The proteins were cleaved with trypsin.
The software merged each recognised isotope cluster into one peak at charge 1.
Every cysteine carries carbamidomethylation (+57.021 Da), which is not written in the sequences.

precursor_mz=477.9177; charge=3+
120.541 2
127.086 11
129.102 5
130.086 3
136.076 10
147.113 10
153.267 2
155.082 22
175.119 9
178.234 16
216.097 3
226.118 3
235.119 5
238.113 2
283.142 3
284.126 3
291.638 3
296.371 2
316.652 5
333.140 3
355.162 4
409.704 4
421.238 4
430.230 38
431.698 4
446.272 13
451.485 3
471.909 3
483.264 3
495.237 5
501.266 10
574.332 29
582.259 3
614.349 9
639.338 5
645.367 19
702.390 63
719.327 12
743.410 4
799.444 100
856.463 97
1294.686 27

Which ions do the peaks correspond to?
- 129.102: y1-H2O+
- 130.086: y1-NH3+
- 136.076: imm Y
- 147.113: y1+
- 226.118: int(APG)
- 235.119: b2+
- 284.126: int(PGE)
- 316.652: b5++
- 355.162: int(APGE)
- 409.704: b7++
- 430.230: y4+
- 471.909: p-H2O+++
- 483.264: y5-H2O+
- 495.237: b4+
- 501.266: y5+
- 614.349: y6+
- 639.338: y12-NH3++
- 719.327: b6+
- 1294.686: y12+

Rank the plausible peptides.
HPPYHSVIAPGEK, probability 0.99

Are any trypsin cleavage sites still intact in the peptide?
None.

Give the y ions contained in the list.
y1, y4, y5, y6 and y12.